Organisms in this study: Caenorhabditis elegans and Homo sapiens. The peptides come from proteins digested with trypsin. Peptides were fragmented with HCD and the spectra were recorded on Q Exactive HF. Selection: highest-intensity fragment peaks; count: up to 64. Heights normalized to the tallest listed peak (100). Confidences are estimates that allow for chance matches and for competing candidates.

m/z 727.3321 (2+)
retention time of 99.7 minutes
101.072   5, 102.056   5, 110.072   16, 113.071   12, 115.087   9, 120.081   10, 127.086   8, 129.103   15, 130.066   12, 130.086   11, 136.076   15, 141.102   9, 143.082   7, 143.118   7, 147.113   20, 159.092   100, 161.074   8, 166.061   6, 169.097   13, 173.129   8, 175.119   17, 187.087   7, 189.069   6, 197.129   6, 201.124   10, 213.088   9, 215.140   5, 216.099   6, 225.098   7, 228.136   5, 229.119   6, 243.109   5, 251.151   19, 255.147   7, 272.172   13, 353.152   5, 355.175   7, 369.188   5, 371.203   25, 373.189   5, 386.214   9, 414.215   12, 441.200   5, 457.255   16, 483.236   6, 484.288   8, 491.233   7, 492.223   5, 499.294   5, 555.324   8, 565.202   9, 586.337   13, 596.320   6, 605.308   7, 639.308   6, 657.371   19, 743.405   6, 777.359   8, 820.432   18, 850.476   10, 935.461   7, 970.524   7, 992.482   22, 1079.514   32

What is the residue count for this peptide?
It contains 13 residues.

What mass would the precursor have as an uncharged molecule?
(m/z − 1.00728) × 2 = 1452.650 Da.

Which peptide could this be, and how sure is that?
GMWSGDYASINPR (high, 99%)

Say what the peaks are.
y1 at 175.12 | y2 at 272.17 | y3 at 386.21 | y5 at 586.34 | y6 at 657.37 | y7 at 820.43 | y8 at 935.46 | y9 at 992.48 | y10 at 1079.51 | b2 at 189.07 | y2-NH3 at 255.15 | y3-NH3 at 369.19 | a2 at 161.07 | internal SI-CO at 173.13 | internal SI at 201.12 | internal IN at 228.14 | Imm-Y at 136.08 | Imm-W at 159.09

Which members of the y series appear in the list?
y1, y2, y3, y5, y6, y7, y8, y9 and y10.

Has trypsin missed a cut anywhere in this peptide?
No missed sites.